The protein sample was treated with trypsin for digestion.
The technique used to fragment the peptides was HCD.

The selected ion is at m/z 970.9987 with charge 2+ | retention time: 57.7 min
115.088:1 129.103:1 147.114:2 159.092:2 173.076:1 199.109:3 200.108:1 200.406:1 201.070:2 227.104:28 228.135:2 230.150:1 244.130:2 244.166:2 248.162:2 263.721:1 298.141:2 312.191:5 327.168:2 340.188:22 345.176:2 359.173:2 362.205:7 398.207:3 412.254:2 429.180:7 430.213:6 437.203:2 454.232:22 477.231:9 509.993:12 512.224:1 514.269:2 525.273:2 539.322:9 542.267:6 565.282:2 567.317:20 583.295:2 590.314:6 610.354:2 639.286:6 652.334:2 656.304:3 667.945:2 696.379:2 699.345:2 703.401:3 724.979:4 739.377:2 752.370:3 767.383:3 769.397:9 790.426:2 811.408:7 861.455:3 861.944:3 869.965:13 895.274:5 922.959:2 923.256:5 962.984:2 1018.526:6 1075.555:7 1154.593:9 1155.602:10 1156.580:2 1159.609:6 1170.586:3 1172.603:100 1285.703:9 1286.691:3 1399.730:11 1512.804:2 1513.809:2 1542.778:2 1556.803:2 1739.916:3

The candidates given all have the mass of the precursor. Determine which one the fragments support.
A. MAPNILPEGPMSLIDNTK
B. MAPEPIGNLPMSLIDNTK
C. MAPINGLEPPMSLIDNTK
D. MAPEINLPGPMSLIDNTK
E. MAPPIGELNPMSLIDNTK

D, namely MAPEINLPGPMSLIDNTK. Matched fragment ions of the b and y series: 10 for A, 11 for B, 9 for C, 18 for D and 9 for E.

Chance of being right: 0.99
Identified fragments: 147.114 [y1+], 248.162 [y2+], 362.205 [y3+], 477.231 [y4+], 590.314 [y5+], 703.401 [y6+], 790.426 [y7+], 1018.526 [y9+], 1075.555 [y10+], 1172.603 [y11+], 1285.703 [y12+], 1399.730 [y13+], 1512.804 [y14+], 869.965 [y16++], 429.180 [b4+], 542.267 [b5+], 656.304 [b6+], 769.397 [b7+], 129.103 [y1-H2O+], 230.150 [y2-H2O+], 345.176 [y3-NH3+], 1154.593 [y11-H2O+], 861.455 [y16-NH3++], 639.286 [b6-NH3+], 752.370 [b7-NH3+], 514.269 [a5+], 199.109 [internal PE-CO], 227.104 [internal PE], 228.135 [internal IN], 298.141 [internal APE], 340.188 [internal PEI], 454.232 [internal PEIN], 567.317 [internal PEINL], 583.295 [internal PGPMSL], 1155.602 [y11-H2O+ iso1], 1513.809 [y14+ iso1]